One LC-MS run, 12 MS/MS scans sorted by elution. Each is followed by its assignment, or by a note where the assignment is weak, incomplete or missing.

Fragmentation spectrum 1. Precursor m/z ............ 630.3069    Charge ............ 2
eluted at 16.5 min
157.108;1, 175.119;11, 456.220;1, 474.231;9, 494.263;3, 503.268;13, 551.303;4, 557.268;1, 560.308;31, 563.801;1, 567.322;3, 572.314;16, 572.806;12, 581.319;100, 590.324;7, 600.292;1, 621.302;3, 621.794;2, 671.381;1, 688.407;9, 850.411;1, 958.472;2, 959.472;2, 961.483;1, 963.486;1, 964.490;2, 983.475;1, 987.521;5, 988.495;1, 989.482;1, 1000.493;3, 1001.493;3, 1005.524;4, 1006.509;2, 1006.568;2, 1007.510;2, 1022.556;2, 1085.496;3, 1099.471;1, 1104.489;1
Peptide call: [+304.2071]-GSRT[+79.9663]PSDR
Reliability: 85%
Modified residues: a TMTpro tag on the N-terminus and phosphorylation on T4
Calculated monoisotopic mass: 1258.5992 Da
Bonds covered: 2 of 7
Protein: Neuronal cell adhesion molecule (NRCAM, Q92823)
Protein's organism: Homo sapiens
Residues the ladder does not order: G1-T4, P5-D7
Fragment matches:
precursor-H3PO4^2 581.32
y_1 175.12
b_4-H3PO4 688.41
y_4 474.23
b_7-H3PO4 987.52
b_7 1085.50
precursor-H2O^2 621.30
b_7-H3PO4^2 494.26
precursor-NH3^2 621.79
y_4-H2O 456.22
y_1-H2O 157.11
y_5-H3PO4 557.27

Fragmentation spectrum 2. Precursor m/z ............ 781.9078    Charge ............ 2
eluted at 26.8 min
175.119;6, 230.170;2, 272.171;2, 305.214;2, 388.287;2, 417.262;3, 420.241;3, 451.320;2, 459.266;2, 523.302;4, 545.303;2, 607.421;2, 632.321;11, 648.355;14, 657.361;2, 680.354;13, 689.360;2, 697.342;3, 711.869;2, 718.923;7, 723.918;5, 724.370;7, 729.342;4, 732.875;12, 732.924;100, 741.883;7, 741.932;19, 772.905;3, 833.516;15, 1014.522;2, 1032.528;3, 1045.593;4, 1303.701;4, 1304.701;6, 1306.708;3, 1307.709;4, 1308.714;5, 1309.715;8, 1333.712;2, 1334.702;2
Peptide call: [+304.2071]-DET[+79.9663]PERK[+304.2071]
Reliability: 99%
Modified residues: a TMTpro tag on the N-terminus, phosphorylation on T3 and a TMTpro tag on K7
Calculated monoisotopic mass: 1561.7998 Da
Bonds covered: 5 of 6
Protein: Msx2-interacting protein (SPEN, Q96T58)
Protein's organism: Homo sapiens
Residues the ladder does not order: P4-E5
Fragment matches:
precursor-H3PO4^2 732.92
y_4 833.52
b_3-H3PO4 632.32
y_6-H3PO4^2 523.30
y_6-H3PO4 1045.59
b_1 420.24
y_4^2 417.26
precursor-H2O^2 772.91
tag ion 305.21
y_1 451.32
y_2 607.42
y_5 1014.52

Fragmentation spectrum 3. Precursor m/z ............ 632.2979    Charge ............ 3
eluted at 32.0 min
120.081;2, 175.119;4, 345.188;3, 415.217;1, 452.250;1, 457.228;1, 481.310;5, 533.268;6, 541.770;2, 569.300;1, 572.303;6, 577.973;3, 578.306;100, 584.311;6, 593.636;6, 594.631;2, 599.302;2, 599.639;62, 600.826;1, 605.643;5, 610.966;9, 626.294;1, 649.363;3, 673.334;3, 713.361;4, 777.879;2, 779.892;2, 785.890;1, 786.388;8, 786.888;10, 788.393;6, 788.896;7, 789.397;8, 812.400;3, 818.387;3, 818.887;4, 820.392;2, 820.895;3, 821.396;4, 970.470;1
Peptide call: [+304.2071]-M[+15.9949]FGGPGTAS[+79.9663]RPSSSR
Reliability: 85%
Modified residues: a TMTpro tag on the N-terminus, oxidation on M1 and phosphorylation on S9
Calculated monoisotopic mass: 1893.8729 Da
Bonds covered: 5 of 14
Protein: Vimentin (VIM, P08670)
Protein's organism: Homo sapiens
Residues the ladder does not order: F2-G4, P5-S9, P11-S14
Fragment matches:
precursor-H3PO4^3 599.64
precursor-CH4SO^3 610.97
y_5 533.27
y_1 175.12
b_4 713.36
y_6^2 345.19
b_4-CH4SO 649.36
y_14-H3PO4^2 673.33
imm(F) 120.08
y_8-H3PO4^2 415.22
precursor-H2O^3 626.29
b_1 452.25

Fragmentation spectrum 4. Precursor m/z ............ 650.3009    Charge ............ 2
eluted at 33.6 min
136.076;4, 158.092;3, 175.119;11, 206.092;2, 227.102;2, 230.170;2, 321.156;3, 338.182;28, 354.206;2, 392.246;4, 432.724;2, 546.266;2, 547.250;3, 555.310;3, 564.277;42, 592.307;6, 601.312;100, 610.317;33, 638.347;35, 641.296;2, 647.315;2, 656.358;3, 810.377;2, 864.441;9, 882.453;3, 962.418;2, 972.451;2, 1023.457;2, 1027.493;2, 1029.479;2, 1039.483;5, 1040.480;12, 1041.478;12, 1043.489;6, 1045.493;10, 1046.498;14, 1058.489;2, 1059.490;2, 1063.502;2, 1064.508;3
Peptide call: [+304.2071]-SYT[+79.9663]PEYR
Reliability: 99%
Modified residues: a TMTpro tag on the N-terminus and phosphorylation on T3
Calculated monoisotopic mass: 1298.5869 Da
Bonds covered: 5 of 6
Protein: Transformer-2 protein homolog alpha (TRA2A, Q13595)
Protein's organism: Homo sapiens
Residues the ladder does not order: P4-E5
Fragment matches:
precursor-H3PO4^2 601.31
y_4 564.28
b_3-H3PO4 638.35
y_2 338.18
y_1 175.12
b_5-H3PO4 864.44
imm(Y) 136.08
b_1 392.25
y_2-NH3 321.16
y_4-NH3 547.25
b_2 555.31
y_1-NH3 158.09
y_5-H3PO4 647.32
y_6-H3PO4 810.38
internal-PE 227.10
y_4-H2O 546.27
b_5 962.42
precursor-H2O^2 641.30

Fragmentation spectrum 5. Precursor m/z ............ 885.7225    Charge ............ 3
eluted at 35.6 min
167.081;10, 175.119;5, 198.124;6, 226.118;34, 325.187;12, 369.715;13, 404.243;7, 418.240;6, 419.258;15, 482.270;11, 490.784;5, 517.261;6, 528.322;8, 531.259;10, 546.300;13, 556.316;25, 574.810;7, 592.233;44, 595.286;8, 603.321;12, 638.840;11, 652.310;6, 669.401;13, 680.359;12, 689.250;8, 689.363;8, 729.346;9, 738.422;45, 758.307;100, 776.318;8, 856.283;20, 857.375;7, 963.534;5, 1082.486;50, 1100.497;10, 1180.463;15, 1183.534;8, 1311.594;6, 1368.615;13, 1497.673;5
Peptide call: [+304.2071]-NHLS[+79.9663]PQQGGATPQVPS[+79.9663]PC[+57.0215]C[+57.0215]R
Reliability: 99%
Modified residues: a TMTpro tag on the N-terminus, phosphorylation on S4, phosphorylation on S16, carbamidomethylation on C18 and carbamidomethylation on C19
Calculated monoisotopic mass: 2654.1457 Da
Bonds covered: 10 of 19
Protein: Sentrin-specific protease 3 (SENP3, Q9H4L4)
Protein's organism: Homo sapiens
Residues the ladder does not order: S4-Q6, A10-T11, P12-V14, P15-S16, P17-C19
Fragment matches:
y_6-H3PO4 758.31
y_9-H3PO4 1082.49
b_4-H3PO4 738.42
y_4 592.23
internal-PQ 226.12
b_2 556.32
y_6 856.28
b_1 419.26
y_9 1180.46
y_13-H3PO4 1368.62
b_3 669.40
b_7-H3PO4^2 546.30
b_4-H3PO4^2 369.72
internal-PQV 325.19
b_9-H3PO4^2 603.32
b_6-H3PO4^2 482.27
b_10-H3PO4^2 638.84
b_6^2 531.26
b_11-H2O^2 729.35
b_11-H3PO4^2 689.36
a_2 528.32
y_10-H3PO4 1183.53
b_7^2 595.29
y_7-H3PO4 857.38
b_8-H3PO4^2 574.81
b_9^2 652.31
internal-PQ-CO 198.12
b_5-H3PO4^2 418.24
y_12-H3PO4 1311.59
y_1 175.12
b_6-H3PO4 963.53

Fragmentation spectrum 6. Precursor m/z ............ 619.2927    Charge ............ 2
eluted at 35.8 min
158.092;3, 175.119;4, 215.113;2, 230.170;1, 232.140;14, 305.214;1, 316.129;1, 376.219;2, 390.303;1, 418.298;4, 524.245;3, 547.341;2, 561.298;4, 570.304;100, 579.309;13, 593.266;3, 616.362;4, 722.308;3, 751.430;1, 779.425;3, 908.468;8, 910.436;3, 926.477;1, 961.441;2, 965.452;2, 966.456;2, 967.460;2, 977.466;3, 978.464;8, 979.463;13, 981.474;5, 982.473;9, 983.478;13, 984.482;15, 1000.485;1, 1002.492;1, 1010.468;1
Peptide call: [+304.2071]-IES[+79.9663]YEGR
Reliability: 99%
Modified residues: a TMTpro tag on the N-terminus and phosphorylation on S3
Calculated monoisotopic mass: 1236.5712 Da
Bonds covered: 5 of 6
Protein: STARD3 N-terminal-like protein (STARD3NL, O95772)
Protein's organism: Homo sapiens
Residues the ladder does not order: Y4-E5
Fragment matches:
precursor-H3PO4^2 570.30
y_2 232.14
b_5-H3PO4 908.47
y_1 175.12
b_1 418.30
b_3-H3PO4 616.36
y_1-NH3 158.09
b_4-H3PO4 779.43
y_6-H3PO4 722.31
y_4 524.25
y_5-H3PO4 593.27
y_2-NH3 215.11
b_2 547.34
tag ion 305.21
a_1 390.30

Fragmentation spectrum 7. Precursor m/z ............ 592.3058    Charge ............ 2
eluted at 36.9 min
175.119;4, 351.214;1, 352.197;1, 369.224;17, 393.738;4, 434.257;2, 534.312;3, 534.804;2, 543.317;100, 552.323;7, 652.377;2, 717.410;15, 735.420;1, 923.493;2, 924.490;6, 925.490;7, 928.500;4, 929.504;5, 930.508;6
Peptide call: [+304.2071]-ETLS[+79.9663]PPR
Reliability: 85%
Also possible: [+304.2071]-ET[+79.9663]LSPPR (confidence 5%)
Modified residues: a TMTpro tag on the N-terminus and phosphorylation on S4
Calculated monoisotopic mass: 1182.5970 Da
Bonds covered: 3 of 6
Protein: TCF3 fusion partner (TFPT, P0C1Z6)
Protein's organism: Homo sapiens
Residues the ladder does not order: T2-S4
Fragment matches for the leading candidate:
precursor-H3PO4^2 543.32
y_3 369.22
b_4-H3PO4 717.41
y_1 175.12
b_1 434.26
y_6-H3PO4 652.38
y_3-H2O 351.21
y_3-NH3 352.20

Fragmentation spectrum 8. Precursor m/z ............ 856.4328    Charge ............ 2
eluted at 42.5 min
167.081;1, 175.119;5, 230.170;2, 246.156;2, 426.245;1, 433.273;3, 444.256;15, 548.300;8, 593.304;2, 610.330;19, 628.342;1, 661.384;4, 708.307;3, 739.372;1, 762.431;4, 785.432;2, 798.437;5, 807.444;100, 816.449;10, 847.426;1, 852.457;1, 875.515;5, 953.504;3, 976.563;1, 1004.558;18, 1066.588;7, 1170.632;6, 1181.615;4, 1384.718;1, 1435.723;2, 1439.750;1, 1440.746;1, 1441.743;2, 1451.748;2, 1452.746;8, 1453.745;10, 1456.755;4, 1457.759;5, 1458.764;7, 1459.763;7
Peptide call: [+304.2071]-QDITLEPS[+79.9663]PTAR
Reliability: 99%
Modified residues: a TMTpro tag on the N-terminus and phosphorylation on S8
Calculated monoisotopic mass: 1710.8514 Da
Bonds covered: 9 of 11
Protein: Methyl-CpG-binding domain protein 6 (MBD6, Q96DN6)
Protein's organism: Homo sapiens
Residues the ladder does not order: P7-S8, P9-T10
Fragment matches:
precursor-H3PO4^2 807.44
y_6-H3PO4 610.33
b_6 1004.56
y_4 444.26
b_2 548.30
y_10-H3PO4 1066.59
b_8-H3PO4 1170.63
y_1 175.12
b_5 875.52
b_4 762.43
b_3 661.38
y_11-H3PO4 1181.62
b_1 433.27
y_6 708.31
y_9-H3PO4 953.50
y_2 246.16
y_8-H3PO4 852.46
a_6 976.56
precursor-H2O^2 847.43
y_7-H3PO4 739.37
y_4-H2O 426.25

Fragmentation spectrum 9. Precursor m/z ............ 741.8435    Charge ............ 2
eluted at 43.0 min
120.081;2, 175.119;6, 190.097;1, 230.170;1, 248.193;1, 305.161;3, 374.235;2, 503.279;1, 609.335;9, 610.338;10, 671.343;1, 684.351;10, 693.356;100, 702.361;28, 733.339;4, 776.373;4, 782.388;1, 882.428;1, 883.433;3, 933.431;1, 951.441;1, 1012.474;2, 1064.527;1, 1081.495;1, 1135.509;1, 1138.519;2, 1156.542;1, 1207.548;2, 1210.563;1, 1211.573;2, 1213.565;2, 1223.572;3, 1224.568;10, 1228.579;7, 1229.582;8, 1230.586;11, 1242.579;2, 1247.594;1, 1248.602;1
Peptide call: [+304.2071]-S[+79.9663]ETGDSSIFR
Reliability: 90%
Modified residues: a TMTpro tag on the N-terminus and phosphorylation on S1
Calculated monoisotopic mass: 1481.6724 Da
Bonds covered: 3 of 9
Protein: Signal-induced proliferation-associated 1-like protein 1 (SIPA1L1, O43166)
Protein's organism: Homo sapiens
Residues the ladder does not order: S1-E2, T3-D5, S6-F9
Fragment matches:
y_5 609.34
y_1 175.12
precursor-NH3^2 733.34
b_5-H3PO4 776.37
y_2-NH3 305.16
imm(F) 120.08
y_8 882.43
b_2-H3PO4 503.28

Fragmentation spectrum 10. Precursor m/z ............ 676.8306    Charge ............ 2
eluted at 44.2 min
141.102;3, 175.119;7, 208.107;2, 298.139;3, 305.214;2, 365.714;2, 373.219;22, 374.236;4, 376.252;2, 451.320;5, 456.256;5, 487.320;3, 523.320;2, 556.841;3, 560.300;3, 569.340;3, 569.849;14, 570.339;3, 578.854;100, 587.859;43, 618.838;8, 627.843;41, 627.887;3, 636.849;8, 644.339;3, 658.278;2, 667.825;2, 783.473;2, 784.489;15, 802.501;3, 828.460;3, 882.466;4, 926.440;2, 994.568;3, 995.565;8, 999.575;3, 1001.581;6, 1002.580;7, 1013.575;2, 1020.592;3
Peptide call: [+304.2071]-S[+79.9663]LTLT[+79.9663]PTR
Reliability: 95%
Modified residues: a TMTpro tag on the N-terminus, phosphorylation on S1 and phosphorylation on T5
Calculated monoisotopic mass: 1351.6474 Da
Bonds covered: 2 of 7
Protein: Girdin (CCDC88A, Q3V6T2)
Protein's organism: Homo sapiens
Residues the ladder does not order: S1-T5, P6-T7
Fragment matches:
precursor-H3PO4^2 627.84
y_3 373.22
y_1 175.12
y_4-H3PO4 456.26
b_5-H3PO4 882.47
b_2-H3PO4 487.32
y_5-H3PO4 569.34
precursor-H2O^2 667.83
y_7-H3PO4 783.47
tag ion 305.21

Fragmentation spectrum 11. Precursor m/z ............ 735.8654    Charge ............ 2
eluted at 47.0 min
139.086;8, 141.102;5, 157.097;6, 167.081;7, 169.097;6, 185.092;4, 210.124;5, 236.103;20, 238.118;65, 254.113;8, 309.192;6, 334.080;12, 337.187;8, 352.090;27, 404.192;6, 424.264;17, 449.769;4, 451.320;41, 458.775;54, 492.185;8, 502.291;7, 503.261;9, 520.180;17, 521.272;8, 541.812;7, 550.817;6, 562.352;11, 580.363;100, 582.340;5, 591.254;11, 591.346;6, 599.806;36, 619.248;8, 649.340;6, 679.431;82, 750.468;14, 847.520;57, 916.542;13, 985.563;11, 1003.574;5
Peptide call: [+42.0106]-MVPSS[+79.9663]PAVEK[+304.2071]
Reliability: 98%
Modified residues: acetylation on the N-terminus, phosphorylation on S5 and a TMTpro tag on K10
Calculated monoisotopic mass: 1469.7162 Da
Bonds covered: 7 of 9
Protein: Reduced folate transporter (SLC19A1, P41440)
Protein's organism: Homo sapiens
Residues the ladder does not order: P3-S5
Fragment matches:
y_2 580.36
y_3 679.43
y_5 847.52
y_6-H3PO4^2 458.78
y_1 451.32
y_8^2 599.81
internal-PSS[+79.9663] 352.09
internal-PSS[+79.9663]PA 520.18
y_5^2 424.26
y_4 750.47
y_6-H3PO4 916.54
internal-PSS[+79.9663]-H2O 334.08
y_2-H2O 562.35
internal-PSS[+79.9663]PAV 619.25
internal-PS-H2O 167.08
y_7-H3PO4^2 502.29
internal-PA 169.10
y_8-H3PO4^2 550.82
y_9^2 649.34
internal-PS-CO 157.10
internal-PA-CO 141.10
y_7-H3PO4 1003.57
internal-PS 185.09

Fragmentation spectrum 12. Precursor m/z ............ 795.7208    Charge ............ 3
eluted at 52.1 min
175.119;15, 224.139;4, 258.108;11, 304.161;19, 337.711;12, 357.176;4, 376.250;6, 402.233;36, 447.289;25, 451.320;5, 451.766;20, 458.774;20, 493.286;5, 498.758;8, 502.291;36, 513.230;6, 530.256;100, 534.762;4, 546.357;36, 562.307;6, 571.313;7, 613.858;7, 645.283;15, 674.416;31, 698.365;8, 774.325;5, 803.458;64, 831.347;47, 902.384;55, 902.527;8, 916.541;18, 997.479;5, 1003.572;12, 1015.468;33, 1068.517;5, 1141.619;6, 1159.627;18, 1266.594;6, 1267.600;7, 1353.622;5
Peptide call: [+304.2071]-AAVQELSSS[+79.9663]ILAGEDPEER
Reliability: 65%
Also possible: [+304.2071]-AAVQELSS[+79.9663]SILAGEDPEER (confidence 30%)
Protein: Presenilin-1 (PSEN1, P49768)
Protein's organism: Homo sapiens
Fragment matches for the leading candidate:
y_4 530.26
b_5 803.46
y_8 902.38
y_7 831.35
b_3 546.36
y_9 1015.47
b_4 674.42
b_2 447.29
y_2 304.16
b_6 916.54
b_9-H3PO4 1159.63
y_5 645.28
y_1 175.12
b_7 1003.57
internal-QE 258.11
y_4-NH3 513.23
b_1 376.25
y_6 774.33
internal-VQE 357.18

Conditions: The biological source of the sample is Homo sapiens. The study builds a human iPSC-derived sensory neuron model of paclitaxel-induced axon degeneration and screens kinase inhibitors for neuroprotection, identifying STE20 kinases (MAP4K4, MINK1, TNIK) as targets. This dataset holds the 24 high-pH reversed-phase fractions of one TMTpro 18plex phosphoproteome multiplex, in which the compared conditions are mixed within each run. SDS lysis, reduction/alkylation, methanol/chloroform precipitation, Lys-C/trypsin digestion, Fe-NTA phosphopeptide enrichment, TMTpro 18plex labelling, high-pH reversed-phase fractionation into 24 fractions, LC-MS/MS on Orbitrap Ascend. Sample conditions: run type: fraction series; extract: Fe-NTA phosphopeptide enrichment; fraction: 19. The digest was prepared with trypsin. Note that the data were acquired on Orbitrap Ascend with HCD fragmentation.